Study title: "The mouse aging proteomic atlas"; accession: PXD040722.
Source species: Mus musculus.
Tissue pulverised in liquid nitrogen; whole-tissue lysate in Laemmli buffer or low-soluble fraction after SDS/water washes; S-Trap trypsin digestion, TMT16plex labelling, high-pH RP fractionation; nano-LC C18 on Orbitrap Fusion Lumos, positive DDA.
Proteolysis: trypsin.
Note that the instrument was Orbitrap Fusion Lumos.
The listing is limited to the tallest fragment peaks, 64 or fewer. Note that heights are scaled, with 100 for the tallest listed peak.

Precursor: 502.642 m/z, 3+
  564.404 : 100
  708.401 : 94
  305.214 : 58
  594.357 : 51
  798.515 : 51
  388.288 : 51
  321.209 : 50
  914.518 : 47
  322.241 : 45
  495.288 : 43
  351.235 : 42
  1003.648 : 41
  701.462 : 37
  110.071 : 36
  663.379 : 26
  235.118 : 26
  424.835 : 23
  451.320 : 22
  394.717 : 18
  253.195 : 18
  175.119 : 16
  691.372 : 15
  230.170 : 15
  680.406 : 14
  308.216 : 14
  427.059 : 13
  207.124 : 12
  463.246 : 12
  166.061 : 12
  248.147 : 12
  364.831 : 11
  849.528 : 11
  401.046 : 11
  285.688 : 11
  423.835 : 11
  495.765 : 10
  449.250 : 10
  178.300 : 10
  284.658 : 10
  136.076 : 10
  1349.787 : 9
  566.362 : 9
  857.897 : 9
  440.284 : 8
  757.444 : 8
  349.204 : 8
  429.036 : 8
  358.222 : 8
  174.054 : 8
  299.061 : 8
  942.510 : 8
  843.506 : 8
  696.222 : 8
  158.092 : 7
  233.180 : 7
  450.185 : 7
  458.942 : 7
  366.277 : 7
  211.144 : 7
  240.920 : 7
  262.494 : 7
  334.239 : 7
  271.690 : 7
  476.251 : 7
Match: [+304.2071]-W[+3.9949]VNPHK[+304.2071]L
Chance of being right: 0.90
PTMs: a TMTpro tag on the N-terminus, oxidation to kynurenine on W1 and a TMTpro tag on K6
Backbone bonds with an ion: 5 of 6
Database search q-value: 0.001
Source protein: Glucose-6-phosphate 1-dehydrogenase X (G6pdx, Q00612)
Protein positions: 509-515
Species: Mus musculus
Precursor neutral mass: 1504.904 Da
Order not fixed by the main ion series: K6-L7
Fragment assignments: imm H (110.071); whole tag (305.214); y3(2+) (351.235); b5-NH3(2+) (463.246); b1 (495.288); y2 (564.404); a2 (566.362); b2 (594.357); a3 (680.406); b3-NH3 (691.372); y3 (701.462); b3 (708.401); y4 (798.515); a5 (914.518); b5 (942.510)